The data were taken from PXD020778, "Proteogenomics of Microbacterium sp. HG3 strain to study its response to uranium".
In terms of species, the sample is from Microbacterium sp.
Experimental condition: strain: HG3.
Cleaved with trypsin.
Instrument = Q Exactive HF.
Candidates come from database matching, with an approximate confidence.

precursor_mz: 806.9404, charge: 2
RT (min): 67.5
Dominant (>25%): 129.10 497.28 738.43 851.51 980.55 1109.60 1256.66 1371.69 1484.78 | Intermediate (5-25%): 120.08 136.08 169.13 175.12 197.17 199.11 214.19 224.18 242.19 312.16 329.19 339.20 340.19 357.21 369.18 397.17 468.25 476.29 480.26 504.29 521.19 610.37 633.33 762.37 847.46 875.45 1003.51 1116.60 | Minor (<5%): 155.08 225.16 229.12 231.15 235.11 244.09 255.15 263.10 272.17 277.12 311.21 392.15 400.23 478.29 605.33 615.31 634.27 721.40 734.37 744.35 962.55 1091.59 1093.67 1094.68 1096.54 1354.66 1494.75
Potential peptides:
#1 KLDFEEIQIPAGPR [high]
Mods: none | Chemical formula: C73H117N19O22 | Matched intensity: 77% | Backbone bonds with an ion: 12 of 13 | Protein match: Energy-dependent translational throttle protein EttA (ettA, A0ACD4B1E5) | Position in protein: 304-317 | Neutral mass: 1611.866 Da | Residues the ladder does not order: A11-G12
Explained peaks: immonium F 120.08, internal-GP 155.08, y1 175.12, a2 214.19, b2-18 224.18, b2-17 225.16, internal-LD 229.12, internal-DF-28 235.11, b2 242.19, y2-17 255.15, internal-DF 263.10, y2 272.17, internal-FE 277.12, b3-18 339.20, b3-17 340.19, b3 357.21, internal-DFE 392.15, y4 400.23, a4 476.29, y5-17 480.26, y5 497.28, b4 504.29, internal-DFEE 521.19, a5 605.33, y6 610.37, b5-18 615.31, b5 633.33, y7-17 721.40, y13-17^2+ 734.37, y7 738.43, b6-18 744.35, b6 762.37, a7 847.46, y8 851.51, b7 875.45, y9-18 962.55, y9 980.55, b8 1003.51, y10-18 1091.59, y10 1109.60, b9 1116.60, y11 1256.66, y12-17 1354.66, y12 1371.69, y13 1484.78